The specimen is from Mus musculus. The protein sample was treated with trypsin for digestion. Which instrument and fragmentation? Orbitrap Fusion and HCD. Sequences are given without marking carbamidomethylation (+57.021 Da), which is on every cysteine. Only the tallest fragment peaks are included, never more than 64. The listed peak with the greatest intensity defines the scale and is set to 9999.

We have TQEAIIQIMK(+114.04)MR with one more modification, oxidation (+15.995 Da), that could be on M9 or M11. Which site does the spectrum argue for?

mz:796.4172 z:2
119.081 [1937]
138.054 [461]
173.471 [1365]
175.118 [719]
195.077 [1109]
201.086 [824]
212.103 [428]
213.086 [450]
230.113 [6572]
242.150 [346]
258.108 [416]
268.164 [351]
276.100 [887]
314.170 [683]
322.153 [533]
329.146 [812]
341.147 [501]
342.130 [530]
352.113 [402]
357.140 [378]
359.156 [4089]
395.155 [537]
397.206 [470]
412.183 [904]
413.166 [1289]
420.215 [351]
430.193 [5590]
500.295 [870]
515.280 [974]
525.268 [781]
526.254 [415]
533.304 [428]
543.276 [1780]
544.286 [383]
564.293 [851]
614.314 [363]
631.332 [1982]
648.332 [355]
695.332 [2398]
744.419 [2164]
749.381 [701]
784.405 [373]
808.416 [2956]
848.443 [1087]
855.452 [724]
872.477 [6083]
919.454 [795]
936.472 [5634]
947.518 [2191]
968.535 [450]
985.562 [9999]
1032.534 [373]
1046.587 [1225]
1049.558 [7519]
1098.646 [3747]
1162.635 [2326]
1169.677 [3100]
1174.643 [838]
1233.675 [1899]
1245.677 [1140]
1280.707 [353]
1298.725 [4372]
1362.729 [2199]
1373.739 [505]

The observation of y2 at 322.153 and y3 at 564.293 is consistent with M11 and inconsistent with M9. The site turns out to be M11: TQEAIIQIMK(+114.04)M(+15.99)R.

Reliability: secure
Peak identities: 175.118 y1, 201.086 internal-EA, 212.103 b2-18, 213.086 b2-17, 230.113 b2, 242.150 internal-IQ, 258.108 internal-QE, 314.170 internal-EAI, 322.153 y2, 329.146 internal-QEA, 341.147 b3-18, 342.130 b3-17, 359.156 b3, 412.183 b4-18, 413.166 b4-17, 430.193 b4, 500.295 y3-64, 515.280 a5, 525.268 b5-18, 526.254 b5-17, 543.276 b5, 564.293 y3, 631.332 y4-64, 695.332 y4, 744.419 y5-64, 808.416 y5, 872.477 y6-64, 919.454 y6-17, 936.472 y6, 985.562 y7-64, 1032.534 y7-17, 1049.558 y7, 1098.646 y8-64, 1162.635 y8, 1169.677 y9-64, 1233.675 y9, 1298.725 y10-64, 1362.729 y10
Further peaks fit a co-eluting peptide: AM(+15.99)GAAQVVVTDLSASR, charge 2, m/z 796.41; its peaks: 276.100 b3, 533.304 y5, 648.332 y6, 749.381 y7, 848.443 y8, 947.518 y9, 1046.587 y10, 1174.643 y11, 1245.677 y12, 1373.739 y14